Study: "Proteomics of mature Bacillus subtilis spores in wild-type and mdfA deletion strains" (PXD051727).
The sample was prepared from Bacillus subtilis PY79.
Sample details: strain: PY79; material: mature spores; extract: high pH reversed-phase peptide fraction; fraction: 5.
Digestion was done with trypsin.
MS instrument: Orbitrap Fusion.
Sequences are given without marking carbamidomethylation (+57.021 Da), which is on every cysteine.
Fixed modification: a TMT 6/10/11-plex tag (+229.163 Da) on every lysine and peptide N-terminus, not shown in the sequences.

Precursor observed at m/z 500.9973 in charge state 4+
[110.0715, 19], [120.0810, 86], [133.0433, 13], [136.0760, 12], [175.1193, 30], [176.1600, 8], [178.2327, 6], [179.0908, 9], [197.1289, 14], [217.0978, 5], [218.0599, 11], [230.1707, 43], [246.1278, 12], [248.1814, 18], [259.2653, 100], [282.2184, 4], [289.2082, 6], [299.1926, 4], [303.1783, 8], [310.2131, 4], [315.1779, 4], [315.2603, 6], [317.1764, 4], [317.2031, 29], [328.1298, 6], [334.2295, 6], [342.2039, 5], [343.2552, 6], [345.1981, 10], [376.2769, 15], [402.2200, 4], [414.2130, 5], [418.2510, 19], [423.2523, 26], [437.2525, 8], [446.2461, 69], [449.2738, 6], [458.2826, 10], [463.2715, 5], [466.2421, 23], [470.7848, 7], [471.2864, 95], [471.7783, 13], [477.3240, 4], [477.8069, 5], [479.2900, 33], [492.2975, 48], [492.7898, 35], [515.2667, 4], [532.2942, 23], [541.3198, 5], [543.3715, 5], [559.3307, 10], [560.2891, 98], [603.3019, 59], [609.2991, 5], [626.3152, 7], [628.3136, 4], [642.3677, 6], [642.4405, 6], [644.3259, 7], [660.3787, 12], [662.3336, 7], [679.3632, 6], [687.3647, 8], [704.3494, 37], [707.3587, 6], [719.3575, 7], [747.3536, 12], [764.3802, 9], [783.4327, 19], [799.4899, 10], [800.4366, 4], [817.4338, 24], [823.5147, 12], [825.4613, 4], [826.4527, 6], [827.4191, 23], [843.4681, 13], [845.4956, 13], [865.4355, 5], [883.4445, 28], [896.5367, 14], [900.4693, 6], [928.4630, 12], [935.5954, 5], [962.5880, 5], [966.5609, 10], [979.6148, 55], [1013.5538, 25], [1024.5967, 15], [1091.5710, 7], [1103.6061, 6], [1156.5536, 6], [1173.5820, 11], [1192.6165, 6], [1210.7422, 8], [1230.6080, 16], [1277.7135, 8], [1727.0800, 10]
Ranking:
  SENFGCLM[+15.9949]ITHYQR, probability 0.90
Formula: C83[13C]4H134N23[15N]O26S2
Calculated monoisotopic mass: 1999.9447 Da
Precursor error: +7.7 ppm
Share of listed intensity explained: 42%
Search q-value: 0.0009
Protein: Vegetative protein 296 (sufC, P80866)
Location: 195-208
Species: Bacillus subtilis
Measured neutral mass: 1999.960 Da
Fragment annotation: 175.1193 = y1; 303.1783 = y2; 466.2421 = y3; 603.3019 = y4; 704.3494 = y5; 817.4338 = y6; 317.2031 = b1; 446.2461 = b2; 560.2891 = b3; 707.3587 = b4; 764.3802 = b5; 900.4693 = y7-CH4SO; 1013.5538 = y8-CH4SO; 1173.5820 = y9-CH4SO; 1230.6080 = y10-CH4SO; 747.3536 = b5-NH3; 289.2082 = a1; 418.2510 = a2; 532.2942 = a3; 679.3632 = a4; 515.2667 = int. ITHY; 110.0715 = Imm-H; 120.0810 = Imm-F; 133.0433 = Imm-C(cam); 136.0760 = Imm-Y; 230.1707 = intact tag